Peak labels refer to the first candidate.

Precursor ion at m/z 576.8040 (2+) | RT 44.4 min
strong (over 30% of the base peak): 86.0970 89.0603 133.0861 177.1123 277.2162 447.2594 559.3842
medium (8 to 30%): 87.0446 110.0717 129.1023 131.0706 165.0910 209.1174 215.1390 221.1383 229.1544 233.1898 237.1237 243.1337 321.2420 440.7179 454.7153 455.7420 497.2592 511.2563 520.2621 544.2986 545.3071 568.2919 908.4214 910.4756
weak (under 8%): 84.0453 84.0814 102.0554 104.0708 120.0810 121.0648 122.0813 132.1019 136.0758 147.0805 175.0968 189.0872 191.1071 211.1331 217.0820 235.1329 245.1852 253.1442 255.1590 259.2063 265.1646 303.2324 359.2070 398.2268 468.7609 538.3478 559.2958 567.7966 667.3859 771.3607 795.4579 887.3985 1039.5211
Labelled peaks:
84.0453 E-H2O immonium
86.0970 L/I immonium
102.0554 E immonium
110.0717 H immonium
132.1019 y1
215.1390 a2
243.1337 b2
245.1852 y2
398.2268 y6++
454.7153 b7++
455.7420 y7++
511.2563 b8++
520.2621 y8++
538.3478 y4
567.7966 p-H2O++
568.2919 p-NH3++
667.3859 y5
771.3607 b6
908.4214 b7
910.4756 y7
1039.5211 y8
Hits: {"LEDQERHLL": "confident, 99%"}
Modified residues: none
Chemical formula: C49H81N15O17
Precursor error: -0.0 ppm
Backbone bonds with an ion: 8 of 8
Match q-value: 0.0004
Precursor neutral mass: 1151.593 Da
Residues the ladder does not order: none

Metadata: Source species: Homo sapiens. Proteolytic digestion was not part of the sample preparation. Fragment spectra were generated by HCD and measured on Q Exactive.